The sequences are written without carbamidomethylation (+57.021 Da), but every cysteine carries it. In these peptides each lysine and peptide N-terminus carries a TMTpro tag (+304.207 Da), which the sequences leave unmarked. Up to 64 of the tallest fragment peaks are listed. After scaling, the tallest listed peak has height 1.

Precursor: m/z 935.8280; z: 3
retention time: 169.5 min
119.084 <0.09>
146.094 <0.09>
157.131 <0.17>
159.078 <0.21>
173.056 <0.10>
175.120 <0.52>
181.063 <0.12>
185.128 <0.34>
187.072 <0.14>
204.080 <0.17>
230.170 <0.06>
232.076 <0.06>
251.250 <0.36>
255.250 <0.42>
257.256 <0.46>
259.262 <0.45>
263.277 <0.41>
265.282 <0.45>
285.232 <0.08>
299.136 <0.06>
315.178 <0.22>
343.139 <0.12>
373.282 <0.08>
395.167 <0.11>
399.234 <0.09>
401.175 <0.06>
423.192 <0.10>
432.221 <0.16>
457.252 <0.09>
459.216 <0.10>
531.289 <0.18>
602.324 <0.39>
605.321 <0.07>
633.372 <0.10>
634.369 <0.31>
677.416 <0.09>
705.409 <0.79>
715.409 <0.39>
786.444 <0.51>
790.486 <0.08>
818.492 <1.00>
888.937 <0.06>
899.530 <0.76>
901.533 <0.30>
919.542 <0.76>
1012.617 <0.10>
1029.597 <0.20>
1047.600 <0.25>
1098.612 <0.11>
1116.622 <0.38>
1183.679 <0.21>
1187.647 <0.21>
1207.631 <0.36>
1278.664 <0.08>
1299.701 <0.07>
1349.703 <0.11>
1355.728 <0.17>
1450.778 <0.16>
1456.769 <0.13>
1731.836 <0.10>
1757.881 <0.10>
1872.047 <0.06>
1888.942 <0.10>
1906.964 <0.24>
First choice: SLEALTQCAATGDGNILALAVDAAR
P(correct): 99%
Lower-ranked matches: none found
Modified residues: only the fixed ones
Chemical formula: C112[13C]7H202N32[15N]2O41S
Share of listed intensity explained: 62%
Backbone bonds with an ion: 18 of 24
Observed mass: 2804.462 Da
Order not fixed by the main ion series: S1-E3, G12-D13, G14-N15, D22-A24
Assigned peaks: 818.492 is b5 | 705.409 is b4 | 899.530 is y9 | 919.542 is b6 | 175.120 is y1 | 786.444 is y8 | 602.324 is y6 | 715.409 is y7 | 1207.631 is b8 | 185.128 is internal AL | 634.369 is b3 | 901.533 is b6-H2O | 1047.600 is b7 | 1906.964 is b16 | 159.078 is internal TG | 1183.679 is y12 | 1029.597 is b7-H2O | 531.289 is y5 | 1355.728 is y14 | 204.080 is internal CA-CO | 432.221 is y4 | 187.072 is internal DA | 1456.769 is y15 | 1349.703 is b10 | 1888.942 is b16-H2O | 1012.617 is y10 | 173.056 is internal GD | 677.416 is a4 | 1278.664 is b9 | 232.076 is internal CA

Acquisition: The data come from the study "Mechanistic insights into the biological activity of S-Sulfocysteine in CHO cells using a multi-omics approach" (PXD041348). Species of origin: Cricetulus griseus. Recorded for this sample: run type: fraction series; strain: CHO-K1 GS; material: cells; extract: tryptic peptides, high pH reversed-phase fraction; fraction: fraction 3. Enzyme used for proteolysis: trypsin. Acquisition instrument: timsTOF Pro.